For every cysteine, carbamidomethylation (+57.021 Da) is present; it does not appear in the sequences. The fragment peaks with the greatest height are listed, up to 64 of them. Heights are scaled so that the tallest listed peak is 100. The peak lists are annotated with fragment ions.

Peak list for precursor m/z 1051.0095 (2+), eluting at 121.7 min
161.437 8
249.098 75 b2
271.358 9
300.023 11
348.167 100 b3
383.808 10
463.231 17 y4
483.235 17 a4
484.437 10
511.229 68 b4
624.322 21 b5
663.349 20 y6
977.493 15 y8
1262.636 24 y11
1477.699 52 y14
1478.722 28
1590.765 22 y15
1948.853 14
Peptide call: [-17.0265]-QHVYIGSAGLDWQSLGQMK, good
Modified residues: cyclisation to pyroglutamate on the N-terminus | Molecular formula: C94H141N25O28S | Calculated mass: 2100.0099 Da | Matched intensity: 83% | Backbone bonds with an ion: 8 of 18 | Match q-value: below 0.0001 | Source protein: Inactive phospholipase D5 (PLD5, Q8N7P1) | Residues: 229-247 | Organism: Homo sapiens

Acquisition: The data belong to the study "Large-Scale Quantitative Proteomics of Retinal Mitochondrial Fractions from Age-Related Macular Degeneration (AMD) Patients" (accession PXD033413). Biological source: Homo sapiens. Recorded for this sample: material: retinal pigment epithelium, organelle-enriched fraction; clinical group: early AMD (Minnesota Grading System stage 2). Proteolysis: trypsin. The mass spectrometer was Orbitrap Fusion Lumos.